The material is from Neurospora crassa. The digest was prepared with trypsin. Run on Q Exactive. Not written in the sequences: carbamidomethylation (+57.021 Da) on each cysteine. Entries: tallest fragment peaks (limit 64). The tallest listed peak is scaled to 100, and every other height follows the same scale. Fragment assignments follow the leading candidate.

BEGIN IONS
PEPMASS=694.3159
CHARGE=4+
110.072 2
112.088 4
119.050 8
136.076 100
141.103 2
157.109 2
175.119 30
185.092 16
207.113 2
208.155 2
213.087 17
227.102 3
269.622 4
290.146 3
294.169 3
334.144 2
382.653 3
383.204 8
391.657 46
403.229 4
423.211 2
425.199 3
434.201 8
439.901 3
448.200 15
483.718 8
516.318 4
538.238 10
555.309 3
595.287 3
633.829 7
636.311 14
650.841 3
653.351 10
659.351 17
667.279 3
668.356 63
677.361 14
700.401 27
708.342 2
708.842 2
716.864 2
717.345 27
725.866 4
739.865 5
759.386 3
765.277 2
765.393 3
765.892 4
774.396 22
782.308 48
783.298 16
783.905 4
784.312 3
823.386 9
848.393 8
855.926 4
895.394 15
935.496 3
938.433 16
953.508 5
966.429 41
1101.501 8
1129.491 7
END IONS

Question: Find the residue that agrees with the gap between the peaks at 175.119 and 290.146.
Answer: Observed difference: 115.027. Matching residue: aspartate (D). Residue mass: 115.027.

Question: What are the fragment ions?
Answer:
110.072: imm H
112.088: imm R-NH3
136.076: imm Y
157.109: y1-H2O
175.119: y1
185.092: internal-PS
213.087: internal-PD
227.102: internal-PE
269.622: b4++
290.146: y2
294.169: b2
334.144: b5++
382.653: b6-H2O++
383.204: internal-PER
391.657: b6++
403.229: y3
423.211: b3
425.199: y7-H2O++
434.201: y7++
448.200: b7++
483.718: b8++
516.318: y4
538.238: b4
555.309: y10-H3PO4++
595.287: y10-H2O++
667.279: b5
668.356: y12-H3PO4++
700.401: y6
708.342: y12-H2O++
708.842: y12-H2O++ iso1
717.345: y12++
725.866: y13-H3PO4++
765.277: b6-NH3
774.396: y14-H3PO4++
782.308: b6
823.386: y14++
855.926: y15-H3PO4++
895.394: b7
938.433: a8
953.508: y9-H3PO4
966.429: b8
1101.501: a9
1129.491: b9

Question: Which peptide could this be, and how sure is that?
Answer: {"RHEDEDLAYPDPERPSS(ph)PSLLDR": "fairly confident", "RHEDEDLAYPDPERPS(ph)SPSLLDR": "doubtful"}
The site of the modification is ambiguous.

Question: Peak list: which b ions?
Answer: b2, b3, b4, b5, b6, b7, b8 and b9.

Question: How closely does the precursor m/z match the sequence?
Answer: Computed m/z 694.3159, giving 0.0 ppm error.

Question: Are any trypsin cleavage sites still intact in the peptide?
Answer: Missed after R1; count 1.

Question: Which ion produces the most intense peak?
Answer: That's imm Y at m/z 136.076, in other words the immonium ion of tyrosine.